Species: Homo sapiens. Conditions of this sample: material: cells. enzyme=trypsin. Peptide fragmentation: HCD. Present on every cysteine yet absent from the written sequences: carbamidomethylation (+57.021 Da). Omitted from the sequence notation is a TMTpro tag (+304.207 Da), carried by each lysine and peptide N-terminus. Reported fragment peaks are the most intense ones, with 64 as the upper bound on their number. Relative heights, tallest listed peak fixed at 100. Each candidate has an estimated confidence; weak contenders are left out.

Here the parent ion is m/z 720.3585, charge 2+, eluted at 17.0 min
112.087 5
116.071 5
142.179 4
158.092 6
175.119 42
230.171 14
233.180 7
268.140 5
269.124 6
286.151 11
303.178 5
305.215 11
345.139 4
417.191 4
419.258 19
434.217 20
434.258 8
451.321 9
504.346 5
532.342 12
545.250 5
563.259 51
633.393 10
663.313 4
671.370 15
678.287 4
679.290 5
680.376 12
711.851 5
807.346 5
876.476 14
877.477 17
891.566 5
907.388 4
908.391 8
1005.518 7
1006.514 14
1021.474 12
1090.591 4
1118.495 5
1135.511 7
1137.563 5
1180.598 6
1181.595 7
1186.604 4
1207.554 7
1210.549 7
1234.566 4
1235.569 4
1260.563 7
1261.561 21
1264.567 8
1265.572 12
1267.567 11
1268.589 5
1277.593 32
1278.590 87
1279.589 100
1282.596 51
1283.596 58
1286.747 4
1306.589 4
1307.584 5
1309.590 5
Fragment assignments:
175.119: y1+
303.178: y2+
434.217: y3+
563.259: y4+
678.287: y5+
908.391: y7+
1021.474: y8+
419.258: b1+
532.342: b2+
633.393: b3+
1006.514: b6+
1137.563: b7+
158.092: y1-NH3+
286.151: y2-NH3+
417.191: y3-NH3+
545.250: y4-H2O+
504.346: a2+
711.851: p-NH3++
112.087: Imm-R-NH3
305.215: whole tag
Call: NLTQ[+0.9840]DEMQR
Confidence in the match: moderate, 80%
Also possible: NLTQDEMQR as its M+1 isotope (very low, 20%)
Deamidation and a 13C precursor both add about 1 Da.
Source protein: Eukaryotic translation initiation factor 3 subunit A (EIF3A, Q14152) | Position in protein: 309-317 | Species: Homo sapiens | Neutral mass: 1438.702 Da